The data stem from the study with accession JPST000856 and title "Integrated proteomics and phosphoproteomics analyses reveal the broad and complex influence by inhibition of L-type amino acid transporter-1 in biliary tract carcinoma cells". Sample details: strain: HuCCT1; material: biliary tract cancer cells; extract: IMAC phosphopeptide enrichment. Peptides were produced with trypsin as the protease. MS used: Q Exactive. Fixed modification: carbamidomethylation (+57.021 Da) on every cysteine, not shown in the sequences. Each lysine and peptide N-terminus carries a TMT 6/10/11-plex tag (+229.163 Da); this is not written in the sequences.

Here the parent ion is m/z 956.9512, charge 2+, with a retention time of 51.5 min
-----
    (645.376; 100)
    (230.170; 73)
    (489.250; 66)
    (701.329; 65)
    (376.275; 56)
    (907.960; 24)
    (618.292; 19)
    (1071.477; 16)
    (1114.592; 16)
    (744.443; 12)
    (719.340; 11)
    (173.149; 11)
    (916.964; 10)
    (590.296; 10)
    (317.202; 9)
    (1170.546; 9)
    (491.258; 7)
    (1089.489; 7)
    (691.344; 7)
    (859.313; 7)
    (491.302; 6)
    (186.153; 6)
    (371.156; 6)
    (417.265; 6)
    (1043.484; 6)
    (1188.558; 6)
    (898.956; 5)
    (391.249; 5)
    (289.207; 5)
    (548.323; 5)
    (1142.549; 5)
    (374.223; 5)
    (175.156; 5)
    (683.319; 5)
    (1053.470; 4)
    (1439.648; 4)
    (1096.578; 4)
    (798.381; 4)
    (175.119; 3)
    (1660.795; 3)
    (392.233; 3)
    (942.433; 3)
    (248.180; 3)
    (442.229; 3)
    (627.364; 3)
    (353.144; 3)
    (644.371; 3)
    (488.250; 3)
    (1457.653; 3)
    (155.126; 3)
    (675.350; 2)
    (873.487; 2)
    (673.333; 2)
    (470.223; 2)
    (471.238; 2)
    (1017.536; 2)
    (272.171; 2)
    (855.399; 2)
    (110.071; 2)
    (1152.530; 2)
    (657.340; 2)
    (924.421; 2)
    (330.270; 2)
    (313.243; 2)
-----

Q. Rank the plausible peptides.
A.
- SGDET[+79.9663]PGSEVPGDK: very high, 99%

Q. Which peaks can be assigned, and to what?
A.
y1 +K: 376.275
y2 +D: 491.302
y3 +G: 548.323
y4 +P: 645.376
y5 +V: 744.443
y6 +E: 873.487
y8 +GS: 1017.536
y9 +P: 1114.592
b1 +S: 317.202
b2 +G: 374.223
b3 +D: 489.250
b4 +E: 618.292
y4-H2O: 627.364
y9-H2O: 1096.578
b3-H2O: 471.238
b5-H3PO4: 701.329
b6-H3PO4: 798.381
b7-H3PO4: 855.399
b8-H3PO4: 942.433
b9-H3PO4: 1071.477
b10-H3PO4: 1170.546
b13-H3PO4: 1439.648
a1: 289.207
a4: 590.296
parent-H3PO4 2+: 907.960
PGSE internal: 371.156
PGSEV internal: 470.223
whole tag: 230.170

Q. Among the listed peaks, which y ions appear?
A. y1, y2, y3, y4, y5, y6, y8 and y9.